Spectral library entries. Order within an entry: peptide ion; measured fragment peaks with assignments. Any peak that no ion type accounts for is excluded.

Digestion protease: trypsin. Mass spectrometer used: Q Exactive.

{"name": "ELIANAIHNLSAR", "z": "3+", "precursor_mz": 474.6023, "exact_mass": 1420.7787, "moz": [697.375,560.317,110.072,215.139,186.088,257.125,810.458,175.120,158.093,1066.575,299.172,995.548,446.276,680.350,157.134,881.501,102.054,333.190,252.110,243.134,185.129,543.287,370.208,251.151,365.193,1049.548], "i": [100.00,41.67,38.13,36.84,30.15,19.38,18.74,11.35,10.62,8.95,8.91,8.20,8.15,8.04,7.94,7.16,6.98,6.14,5.73,5.50,5.26,4.35,3.79,3.52,3.00,2.86], "label": ["y6","y5","immonium H","a2","internal AN","internal ANA","y7","y1","y1-NH3","y10","internal IAN","y9","y4","y6-NH3","internal IA-CO","y8","a1","y3","internal HN","b2","internal IA","y5-NH3","internal IANA","internal IH","internal IHN","y10-NH3"]}
How sure: very high, 99%

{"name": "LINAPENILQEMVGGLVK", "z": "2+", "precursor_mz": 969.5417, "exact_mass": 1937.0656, "moz": [199.180,227.175,341.218,341.146,1526.819,454.229,228.134,1073.591,473.306,147.112,703.416,943.482,227.102,832.462,299.173,158.092,186.087,242.150,199.108,572.380,960.519,246.181,129.102,567.315,412.261], "i": [100.00,94.63,71.04,68.70,57.67,51.56,48.27,40.45,40.23,26.93,26.42,24.17,20.76,20.72,18.66,18.51,16.94,14.99,13.93,12.90,11.16,10.94,10.67,9.95,9.01], "label": ["a2","b2","b3","internal PEN","y14","internal PENI","internal IN","y10","y5","y1","y7","y9-NH3","internal PE","y8","internal INA","internal NA-CO","internal NA","internal LQ","internal PE-CO","y6","y9","y2","y1-H2O","internal PENIL","b4"]}
How sure: very high, 99%

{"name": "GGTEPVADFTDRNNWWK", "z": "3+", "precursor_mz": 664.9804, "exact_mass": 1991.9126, "moz": [159.092,198.088,1452.659,129.103,102.056,327.131,147.113,216.098,1266.590,130.086,268.166,333.193,1648.789,1551.733,120.081], "i": [100.00,82.23,49.07,39.18,35.11,34.11,33.64,26.98,24.98,24.49,21.64,20.75,19.96,17.13,15.98], "label": ["immonium W","b3-H2O","y11","y1-H2O","immonium E","b4-H2O","y1","b3","y9","y1-NH3","internal PVA","y2","y13","y12","immonium F"]}
How sure: very high, 99%